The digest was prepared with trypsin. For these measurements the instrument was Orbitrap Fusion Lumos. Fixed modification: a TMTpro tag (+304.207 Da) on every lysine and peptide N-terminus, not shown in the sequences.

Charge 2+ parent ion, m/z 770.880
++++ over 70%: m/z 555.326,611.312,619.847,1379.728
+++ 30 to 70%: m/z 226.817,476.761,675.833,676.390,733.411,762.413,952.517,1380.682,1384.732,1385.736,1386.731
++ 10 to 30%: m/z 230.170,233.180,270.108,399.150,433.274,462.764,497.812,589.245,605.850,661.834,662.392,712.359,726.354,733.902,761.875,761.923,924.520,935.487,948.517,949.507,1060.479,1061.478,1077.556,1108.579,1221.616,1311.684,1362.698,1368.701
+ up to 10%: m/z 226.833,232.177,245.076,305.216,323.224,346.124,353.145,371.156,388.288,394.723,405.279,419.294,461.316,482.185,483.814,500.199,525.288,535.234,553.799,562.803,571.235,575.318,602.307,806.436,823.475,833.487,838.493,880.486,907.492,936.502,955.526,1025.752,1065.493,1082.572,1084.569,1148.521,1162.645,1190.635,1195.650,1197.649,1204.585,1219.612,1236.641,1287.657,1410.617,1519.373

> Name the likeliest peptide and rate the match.
  RFGGTEPGDETA | very strong

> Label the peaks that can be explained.
589.245 [y6], 461.316 [b1], 823.475 [b5], 952.517 [b6], 476.761 [b6++], 525.288 [b7++], 553.799 [b8++], 1221.616 [b9], 611.312 [b9++], 675.833 [b10++], 726.354 [b11++], 571.235 [y6-H2O], 935.487 [b6-NH3], 1204.585 [b9-NH3], 602.307 [b9-H2O++], 924.520 [a6], 761.875 [prec-H2O++], 270.108 [internal PGD], 346.124 [internal DET], 399.150 [internal EPGD], 500.199 [internal PGDET], 305.216 [cleaved tag]

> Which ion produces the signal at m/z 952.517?
m/z 952.517 is identified as b6, representing the first 6 residues (RFGGTE), charge 1+.

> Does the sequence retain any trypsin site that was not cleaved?
Missed cleavage count: 1; located after R1.

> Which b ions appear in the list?
b1, b5, b6, b7, b8, b9, b10 and b11.